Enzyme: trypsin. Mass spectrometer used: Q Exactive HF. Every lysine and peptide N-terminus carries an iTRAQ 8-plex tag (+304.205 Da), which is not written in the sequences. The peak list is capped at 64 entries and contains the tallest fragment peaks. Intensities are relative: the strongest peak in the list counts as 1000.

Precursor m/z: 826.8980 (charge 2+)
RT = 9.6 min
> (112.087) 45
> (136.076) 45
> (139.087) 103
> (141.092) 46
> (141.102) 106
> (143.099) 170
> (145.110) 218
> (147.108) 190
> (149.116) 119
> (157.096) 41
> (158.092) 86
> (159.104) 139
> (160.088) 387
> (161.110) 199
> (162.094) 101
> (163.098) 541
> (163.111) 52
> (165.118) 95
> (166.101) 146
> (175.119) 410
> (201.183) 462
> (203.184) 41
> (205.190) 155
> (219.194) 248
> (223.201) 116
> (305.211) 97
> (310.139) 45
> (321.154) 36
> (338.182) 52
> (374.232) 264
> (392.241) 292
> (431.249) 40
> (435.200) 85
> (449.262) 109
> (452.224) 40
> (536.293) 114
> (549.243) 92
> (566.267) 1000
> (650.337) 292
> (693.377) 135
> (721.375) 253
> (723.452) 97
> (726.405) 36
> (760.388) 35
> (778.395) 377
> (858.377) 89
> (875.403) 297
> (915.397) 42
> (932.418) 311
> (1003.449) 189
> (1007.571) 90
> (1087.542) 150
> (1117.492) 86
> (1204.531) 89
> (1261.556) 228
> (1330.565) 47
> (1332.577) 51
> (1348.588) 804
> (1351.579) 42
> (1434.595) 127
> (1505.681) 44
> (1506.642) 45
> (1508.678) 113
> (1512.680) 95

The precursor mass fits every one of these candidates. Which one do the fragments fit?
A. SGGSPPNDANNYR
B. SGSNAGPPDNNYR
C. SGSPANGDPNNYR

Candidate B. b and y ions matched to peaks: 9 for A, 17 for B and 11 for C.

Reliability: 0.99
Fragment matches:
  112.09 R-NH3 immonium
  136.08 Y immonium
  158.09 y1-NH3
  175.12 y1
  305.21 whole tag
  310.14 internal-PPD
  321.15 y2-NH3
  338.18 y2
  392.24 b1
  431.25 b2-H2O
  435.20 y3-NH3
  449.26 b2
  452.22 y3
  536.29 b3
  549.24 y4-NH3
  566.27 y4
  650.34 b4
  693.38 a5
  721.38 b5
  760.39 b6-H2O
  778.40 b6
  858.38 y7-NH3
  875.40 y7
  915.40 y8-NH3
  932.42 y8
  1003.45 y9
  1087.54 b9
  1117.49 y10
  1204.53 y11
  1261.56 y12